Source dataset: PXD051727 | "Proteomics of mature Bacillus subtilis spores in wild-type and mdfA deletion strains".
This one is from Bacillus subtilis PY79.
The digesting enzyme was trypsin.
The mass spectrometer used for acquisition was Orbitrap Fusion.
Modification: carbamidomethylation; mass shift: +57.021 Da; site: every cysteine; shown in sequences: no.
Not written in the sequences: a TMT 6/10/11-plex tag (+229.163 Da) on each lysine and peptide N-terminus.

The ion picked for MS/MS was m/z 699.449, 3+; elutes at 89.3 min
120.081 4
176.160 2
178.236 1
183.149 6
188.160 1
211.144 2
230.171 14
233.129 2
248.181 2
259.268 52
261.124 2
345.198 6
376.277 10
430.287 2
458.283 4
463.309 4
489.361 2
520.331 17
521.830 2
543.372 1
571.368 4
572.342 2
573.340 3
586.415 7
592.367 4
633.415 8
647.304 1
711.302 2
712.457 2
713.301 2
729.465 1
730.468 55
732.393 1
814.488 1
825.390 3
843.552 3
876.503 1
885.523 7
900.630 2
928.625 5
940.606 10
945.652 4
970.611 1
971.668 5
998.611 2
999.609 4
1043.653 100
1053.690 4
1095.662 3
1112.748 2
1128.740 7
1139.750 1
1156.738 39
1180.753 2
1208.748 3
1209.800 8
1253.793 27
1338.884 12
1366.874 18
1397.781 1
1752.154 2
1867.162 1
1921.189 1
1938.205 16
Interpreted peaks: internal LP-CO 183.149 | internal LP 211.144 | tag ion 230.171 | b1 345.198 | y1 376.277 | a2 430.287 | b2 458.283 | y2 463.309 | y3 520.331 | a3 543.372 | b3 571.368 | y4 633.415 | y5-H2O 712.457 | y5 730.468 | y6 843.552 | a4 900.630 | b4 928.625 | y7 940.606 | b5 1043.653 | y8 1053.690 | a6 1128.740 | b6 1156.738 | b7 1253.793 | a8 1338.884 | b8 1366.874 | y12 1752.154
Match: DLIKDLPIPLGSK
Match confidence: near certain
Modifications: only the fixed ones
Elemental formula: C89[13C]12H173N18[15N]3O25
Explained intensity: 69%
Backbone bonds with an ion: 12 of 12
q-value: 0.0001
Protein: Putative Rieske 2Fe-2S iron-sulfur protein YhfW (yhfW, O07622)
Taxon: Bacillus subtilis
Stretches of unproven order: none